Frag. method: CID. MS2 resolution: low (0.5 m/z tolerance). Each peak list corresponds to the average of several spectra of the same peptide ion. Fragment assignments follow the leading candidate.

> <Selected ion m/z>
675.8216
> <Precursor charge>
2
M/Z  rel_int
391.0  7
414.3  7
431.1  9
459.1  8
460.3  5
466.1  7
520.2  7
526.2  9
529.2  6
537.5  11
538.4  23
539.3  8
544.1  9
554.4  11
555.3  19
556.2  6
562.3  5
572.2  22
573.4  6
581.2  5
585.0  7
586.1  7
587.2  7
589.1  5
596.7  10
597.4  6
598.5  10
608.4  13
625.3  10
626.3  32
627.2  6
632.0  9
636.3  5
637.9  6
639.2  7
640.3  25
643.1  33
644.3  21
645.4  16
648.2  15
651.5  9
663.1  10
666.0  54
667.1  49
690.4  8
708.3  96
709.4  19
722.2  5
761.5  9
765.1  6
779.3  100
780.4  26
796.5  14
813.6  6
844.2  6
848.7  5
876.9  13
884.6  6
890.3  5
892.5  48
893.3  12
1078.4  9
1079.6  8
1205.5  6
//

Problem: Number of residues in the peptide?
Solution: A total of 12 residues.

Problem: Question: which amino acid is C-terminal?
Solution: That is lysine (K).

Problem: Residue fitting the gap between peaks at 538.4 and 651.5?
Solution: The gap comes to 113.1. The residue that fits is leucine or isoleucine (L/I), residue mass 113.1.

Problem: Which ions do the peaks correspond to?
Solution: {"y3 +EDK": 391.0, "y4 +M(+15.99)": 538.4, "y5 +L": 651.5, "y6 +G": 708.3, "y7 +A": 779.3, "y8 +L": 892.5, "y9 +W": 1078.4, "y10^2 +N": 596.7, "y11^2 +S": 640.3, "b4": 459.1, "b5 +L": 572.2, "b6 +A": 643.1, "y4-18": 520.2, "b5-18": 554.4, "b5-17": 555.3, "b6-18": 625.3, "b6-17": 626.3, "b8-17": 796.5, "a4": 431.1, "y4 M+1": 539.3, "b5-17 M+1": 556.2, "b6-17 M+1": 627.2, "y6 M+1": 709.4, "y7 M+1": 780.4, "y9 M+1": 1079.6}

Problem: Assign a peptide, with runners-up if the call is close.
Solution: ASNWLAGLM(+15.99)EDK
Assignment confidence: very strong
Not ruled out: none in contention

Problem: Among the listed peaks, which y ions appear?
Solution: y3, y4, y5, y6, y7, y8, y9, y10 and y11.

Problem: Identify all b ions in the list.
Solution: b4, b5 and b6.

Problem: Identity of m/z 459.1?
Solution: The ion at m/z 459.1 is b4, corresponding to the first 4 residues (ASNW), charge 1+.